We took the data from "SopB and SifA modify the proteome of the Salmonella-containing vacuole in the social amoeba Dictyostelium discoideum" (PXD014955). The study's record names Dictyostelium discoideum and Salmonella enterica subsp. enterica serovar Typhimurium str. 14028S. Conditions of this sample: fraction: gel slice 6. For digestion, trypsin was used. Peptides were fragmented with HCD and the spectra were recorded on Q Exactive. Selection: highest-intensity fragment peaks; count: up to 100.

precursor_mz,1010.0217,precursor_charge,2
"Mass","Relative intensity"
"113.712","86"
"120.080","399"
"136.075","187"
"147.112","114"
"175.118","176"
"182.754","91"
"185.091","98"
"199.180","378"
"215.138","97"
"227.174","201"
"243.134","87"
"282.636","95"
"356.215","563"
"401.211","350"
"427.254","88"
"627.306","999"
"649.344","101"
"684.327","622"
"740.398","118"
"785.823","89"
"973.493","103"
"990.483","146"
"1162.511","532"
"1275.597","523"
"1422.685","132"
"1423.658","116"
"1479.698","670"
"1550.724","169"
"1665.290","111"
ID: IIELAGFLD[Carbamidomethyl]SYIPEPER (prob. 0.75)
Fragment assignments: 175.118 y_1, 401.211 y_3, 627.306 y_5, 740.398 y_6, 990.483 y_8, 1162.511 y_9, 1275.597 y_10, 1422.685 y_11, 1479.698 y_12, 1550.724 y_13, 227.174 b_2, 356.215 b_3, 199.180 a_2, 215.138 IE-CO internal, 243.134 IE internal, 427.254 IELA internal, 120.080 imm F, 136.075 imm Y